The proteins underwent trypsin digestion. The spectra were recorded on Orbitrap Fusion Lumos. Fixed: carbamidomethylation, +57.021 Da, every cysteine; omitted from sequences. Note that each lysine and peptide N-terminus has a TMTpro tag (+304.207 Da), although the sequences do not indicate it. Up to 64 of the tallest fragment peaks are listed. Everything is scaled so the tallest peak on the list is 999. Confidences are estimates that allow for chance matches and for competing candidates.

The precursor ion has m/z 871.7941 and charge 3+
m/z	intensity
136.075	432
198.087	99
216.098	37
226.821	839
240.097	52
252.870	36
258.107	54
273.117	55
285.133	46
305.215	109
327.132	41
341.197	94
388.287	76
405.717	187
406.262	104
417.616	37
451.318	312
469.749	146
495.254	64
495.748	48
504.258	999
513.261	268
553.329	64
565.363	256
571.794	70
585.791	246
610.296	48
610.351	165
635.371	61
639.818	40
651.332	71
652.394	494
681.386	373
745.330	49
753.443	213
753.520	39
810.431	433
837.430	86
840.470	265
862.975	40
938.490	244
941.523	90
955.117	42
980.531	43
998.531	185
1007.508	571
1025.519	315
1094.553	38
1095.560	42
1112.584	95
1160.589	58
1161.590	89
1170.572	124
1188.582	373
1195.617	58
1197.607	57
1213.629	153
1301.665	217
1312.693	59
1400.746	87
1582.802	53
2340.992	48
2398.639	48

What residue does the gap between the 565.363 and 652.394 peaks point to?
The residue matching the gap of 87.031 is serine (S), residue mass 87.032.

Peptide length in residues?
19 amino acid residues.

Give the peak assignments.
451.318  y1 +K
565.363  y2 +N
652.394  y3 +S
753.443  y4 +T
840.470  y5 +S
941.523  y6 +T
998.531  y7 +G
1112.584  y8 +N
1213.629  y9 +T
1312.693  y10 +V
406.262  b1 +T
553.329  b2 +F
610.351  b3 +G
681.386  b4 +A
810.431  b5 +E
938.490  b6 +Q
1025.519  b7 +S
1188.582  b8 +Y
1301.665  b9 +I
1400.746  b10 +V
635.371  y3-NH3
980.531  y7-H2O
1095.560  y8-NH3
1195.617  y9-H2O
1007.508  b7-H2O
1170.572  b8-H2O
1160.589  a8
198.087  int QS-H2O
216.098  int QS
240.097  int EQ-H2O
258.107  int EQ
273.117  int TNG
136.075  imm. Y
305.215  intact tag

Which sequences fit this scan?
  TFGAEQSYIVTNGTSTSNK | 99%

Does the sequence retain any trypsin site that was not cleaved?
No missed cleavages.

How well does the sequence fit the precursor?
Theoretical m/z 871.7932; mass error +1.0 ppm.

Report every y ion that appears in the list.
y1, y2, y3, y4, y5, y6, y7, y8, y9 and y10.